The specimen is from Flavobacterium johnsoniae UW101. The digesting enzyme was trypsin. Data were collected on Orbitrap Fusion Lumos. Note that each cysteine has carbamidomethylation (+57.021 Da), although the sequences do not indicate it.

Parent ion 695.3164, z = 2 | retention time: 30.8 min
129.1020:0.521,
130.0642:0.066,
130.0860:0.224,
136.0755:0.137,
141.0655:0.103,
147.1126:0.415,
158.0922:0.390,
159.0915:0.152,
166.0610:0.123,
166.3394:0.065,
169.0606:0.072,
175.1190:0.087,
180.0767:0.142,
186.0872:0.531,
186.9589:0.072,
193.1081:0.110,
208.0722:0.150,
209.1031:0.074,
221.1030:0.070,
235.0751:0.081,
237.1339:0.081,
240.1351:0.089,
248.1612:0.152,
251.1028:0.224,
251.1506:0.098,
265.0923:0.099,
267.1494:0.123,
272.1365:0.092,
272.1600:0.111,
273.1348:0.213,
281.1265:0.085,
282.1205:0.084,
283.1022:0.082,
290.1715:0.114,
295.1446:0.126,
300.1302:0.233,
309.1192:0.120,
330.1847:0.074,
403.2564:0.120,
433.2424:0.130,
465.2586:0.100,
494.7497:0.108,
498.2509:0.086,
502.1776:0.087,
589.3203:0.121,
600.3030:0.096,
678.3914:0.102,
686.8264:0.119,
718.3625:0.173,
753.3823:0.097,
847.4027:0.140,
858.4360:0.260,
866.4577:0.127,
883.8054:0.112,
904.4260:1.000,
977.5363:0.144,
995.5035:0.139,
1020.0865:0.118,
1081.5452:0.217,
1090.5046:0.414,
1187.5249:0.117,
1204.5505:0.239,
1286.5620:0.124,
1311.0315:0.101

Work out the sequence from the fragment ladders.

Given a precursor m/z of 695.3164 and a charge of 2+, the neutral mass equals 1388.618 Da.

Stepping through the y ions from the C-terminus, beginning from water plus a proton (19.018):
y1 147.1126: +128.0948 = K
y2 290.1715: +143.0589 = E(+14.02)
y3 403.2564: +113.0849 = L/I
y? 589.3203: +186.0639 = possibly W, or A + D, or E + G (order not shown)
y? 718.3625: +129.0422 = E
y? 847.4027: +129.0402 = E
y? 904.4260: +57.0233 = G
y? 1090.5046: +186.0786 = W
y? 1204.5505: +114.0459 = N
The gap from the last y ion to the whole peptide (MH+) is 185.08, which corresponds to possibly A + N, or G + Q (order not shown)

b series, N-terminal end first, starting from the mass of a proton (1.007):
b2 186.0872: +185.0799 = possibly A + N, or G + Q (order not shown)
b3 300.1302: +114.0430 = N

Result: [185.0799 Da]NWGEE[186.0639 Da]LE(me)K, incomplete where a mass is shown. L stands for leucine or isoleucine, which have the same mass.

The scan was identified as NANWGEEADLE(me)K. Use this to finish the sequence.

Gap 185.0799 -> NA (185.080)
Gap 186.0639 -> AD (186.064)
The whole peptide comes to 1388.621 Da, against 1388.618 measured.

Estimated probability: 90%
Assigned peaks:
m/z 147.1126: y1
m/z 290.1715: y2
m/z 403.2564: y3
m/z 589.3203: y5
m/z 718.3625: y6
m/z 847.4027: y7
m/z 904.4260: y8
m/z 1090.5046: y9
m/z 1204.5505: y10
m/z 186.0872: b2
m/z 300.1302: b3
m/z 129.1020: y1-18
m/z 130.0860: y1-17
m/z 272.1600: y2-18
m/z 1187.5249: y10-17
m/z 169.0606: b2-17
m/z 282.1205: b3-18
m/z 283.1022: b3-17
m/z 158.0922: a2
m/z 272.1365: a3
m/z 159.0915: W immonium